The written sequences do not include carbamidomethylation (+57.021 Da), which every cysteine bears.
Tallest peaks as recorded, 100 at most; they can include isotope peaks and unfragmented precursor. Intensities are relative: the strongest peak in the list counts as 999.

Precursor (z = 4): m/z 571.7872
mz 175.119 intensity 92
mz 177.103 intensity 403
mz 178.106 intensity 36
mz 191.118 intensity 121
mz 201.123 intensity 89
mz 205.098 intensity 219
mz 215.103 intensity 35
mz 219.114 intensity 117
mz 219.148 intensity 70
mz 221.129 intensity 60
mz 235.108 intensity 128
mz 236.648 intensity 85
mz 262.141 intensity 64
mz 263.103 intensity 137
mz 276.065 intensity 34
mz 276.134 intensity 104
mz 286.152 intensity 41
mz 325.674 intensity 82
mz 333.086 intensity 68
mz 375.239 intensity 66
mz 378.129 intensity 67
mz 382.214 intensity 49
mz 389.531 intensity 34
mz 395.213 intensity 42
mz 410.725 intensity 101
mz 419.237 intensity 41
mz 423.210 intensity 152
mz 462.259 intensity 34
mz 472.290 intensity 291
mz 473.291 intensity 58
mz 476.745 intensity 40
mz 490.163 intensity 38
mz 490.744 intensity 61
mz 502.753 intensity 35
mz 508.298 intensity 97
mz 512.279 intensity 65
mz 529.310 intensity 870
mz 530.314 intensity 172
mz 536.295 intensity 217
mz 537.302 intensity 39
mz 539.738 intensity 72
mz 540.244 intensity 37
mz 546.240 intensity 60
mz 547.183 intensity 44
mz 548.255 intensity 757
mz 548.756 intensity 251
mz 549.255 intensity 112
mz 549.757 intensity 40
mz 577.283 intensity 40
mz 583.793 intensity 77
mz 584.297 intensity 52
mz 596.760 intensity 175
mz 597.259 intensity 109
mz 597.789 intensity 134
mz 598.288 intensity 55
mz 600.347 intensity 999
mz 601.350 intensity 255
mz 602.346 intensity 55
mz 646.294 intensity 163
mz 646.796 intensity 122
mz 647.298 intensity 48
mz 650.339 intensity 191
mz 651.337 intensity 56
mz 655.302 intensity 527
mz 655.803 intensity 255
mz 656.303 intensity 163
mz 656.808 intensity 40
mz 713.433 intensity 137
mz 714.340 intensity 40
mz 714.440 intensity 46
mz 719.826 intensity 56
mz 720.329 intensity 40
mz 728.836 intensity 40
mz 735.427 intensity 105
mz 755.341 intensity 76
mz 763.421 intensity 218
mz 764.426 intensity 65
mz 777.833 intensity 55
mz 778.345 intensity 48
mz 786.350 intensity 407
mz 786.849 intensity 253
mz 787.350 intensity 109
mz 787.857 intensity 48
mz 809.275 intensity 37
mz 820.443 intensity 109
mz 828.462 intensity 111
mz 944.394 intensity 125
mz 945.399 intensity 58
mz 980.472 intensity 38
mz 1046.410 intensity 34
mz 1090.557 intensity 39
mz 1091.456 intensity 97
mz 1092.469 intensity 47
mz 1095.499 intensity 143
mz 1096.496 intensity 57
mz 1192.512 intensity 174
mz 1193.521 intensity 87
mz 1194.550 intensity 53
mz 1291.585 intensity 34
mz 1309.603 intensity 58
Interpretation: REHINLGCDVDFDIAGPSIR 99%
PTMs: only the fixed ones
Calculated mass: 2283.1066 Da
Mass error: +5.7 ppm
Backbone bonds with an ion: 17 of 19
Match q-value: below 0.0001
Precursor neutral mass: 2283.120 Da
Marked peaks:
| m/z | ion |
|---|---|
| 600.347 | y6 |
| 529.310 | y5 |
| 548.255 | b9++ |
| 655.302 | b11++ |
| 786.350 | b13++ |
| 472.290 | y4 |
| 601.350 | y6 M+1 |
| 655.803 | b11++ M+1 |
| 786.849 | b13++ M+1 |
| 548.756 | b9++ M+1 |
| 763.421 | b6 |
| 536.295 | b4 |
| 650.339 | b5 |
| 530.314 | y5 M+1 |
| 646.294 | b11-H2O++ |
| 656.303 | b11++ M+2 |
| 423.210 | b3 |
| 1095.499 | b9 |
| 713.433 | y7 |
| 263.103 | internal-DF |
| 597.789 | b10++ |
| 235.108 | internal-DF-CO |
| 646.796 | b11-H2O++ M+1 |
| 549.255 | b9++ M+2 |
| 828.462 | y8 |
| 787.350 | b13++ M+2 |
| 820.443 | b7 |
| 735.427 | a6 |
| 410.725 | b7++ |
| 508.298 | a4 |
| 175.119 | y1 |
| 201.123 | internal-SI |
| 236.648 | y4++ |
| 325.674 | b5++ |
| 539.738 | b9-NH3++ |
| 333.086 | internal-GCD |
| 378.129 | internal-DFD |
| 375.239 | y3 |
| 512.279 | y5-NH3 |
| 764.426 | b6 M+1 |
| 490.744 | b8++ |
| 473.291 | y4 M+1 |
| 1309.603 | b11 |
| 1096.496 | b9 M+1 |
| 719.826 | b12-H2O++ |
| 651.337 | b5 M+1 |
| 777.833 | b13-NH3++ |
| 598.288 | b10++ M+1 |
| 382.214 | b6++ |
| 647.298 | b11-H2O++ M+2 |
| 787.857 | b13++ M+3 |
| 714.440 | y7 M+1 |
| 395.213 | a3 |
| 286.152 | b2 |
| 728.836 | b12++ |
| 720.329 | b12-H2O++ M+1 |
| 549.757 | b9++ M+3 |
| 656.808 | b11++ M+3 |
| 537.302 | b4 M+1 |
| 1090.557 | y10 |
| 490.163 | internal-CDVD |
| 980.472 | b8 |
| 540.244 | b9-NH3++ M+1 |
| 215.103 | internal-DV |
| 1291.585 | b11-H2O |
| 276.065 | internal-CD |
Likely interfering peptide: GFAFVTFDDHDTVDK (3+), giving b2 205.098, y2 262.141, b3 276.134, y4 462.259, y5 577.283, y6 714.340, y8 944.394, y10 1192.512

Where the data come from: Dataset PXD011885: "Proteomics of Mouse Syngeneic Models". The sample material stems from Mus musculus. Sample conditions: strain: EL4; tumor type: T cell lymphoma; extract: membrane-enriched fraction. Digestion protease: trypsin. MS instrument: Q Exactive | fragmentation: HCD.